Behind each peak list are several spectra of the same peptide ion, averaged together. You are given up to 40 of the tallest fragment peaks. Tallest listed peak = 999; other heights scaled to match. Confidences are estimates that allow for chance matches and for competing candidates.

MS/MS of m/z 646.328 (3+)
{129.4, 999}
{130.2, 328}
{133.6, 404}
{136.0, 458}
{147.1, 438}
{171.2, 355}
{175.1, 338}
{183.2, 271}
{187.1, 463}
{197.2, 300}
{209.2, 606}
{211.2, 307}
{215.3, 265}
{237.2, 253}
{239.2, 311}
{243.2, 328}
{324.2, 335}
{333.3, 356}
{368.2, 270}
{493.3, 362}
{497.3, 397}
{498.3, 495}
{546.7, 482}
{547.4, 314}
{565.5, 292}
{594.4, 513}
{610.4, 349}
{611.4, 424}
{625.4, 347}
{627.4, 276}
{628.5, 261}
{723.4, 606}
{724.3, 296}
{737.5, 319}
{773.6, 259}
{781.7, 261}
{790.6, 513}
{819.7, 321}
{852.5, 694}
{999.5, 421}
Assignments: 147.1 y1 | 333.3 y3 | 493.3 y4 | 594.4 y5 | 723.4 y6 | 852.5 y7 | 999.5 y8 | 565.5 b5 | 737.5 b7 | 627.4 y11-H2O++ | 724.3 y6 M+1
First choice: KIPLLTASNFEETC[Carbamidomethyl]GEK [99%]
Formula: C84H137N21O29S
Intensity explained: 29%
Bonds covered: 9 of 16
Order not shown by the fragments: K1-L5, T6-A7, S8-N9, G15-E16

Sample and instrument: The sample was taken from Zea mays. MS/MS fragmentation: HCD. Fragment tolerance: 0.5 m/z.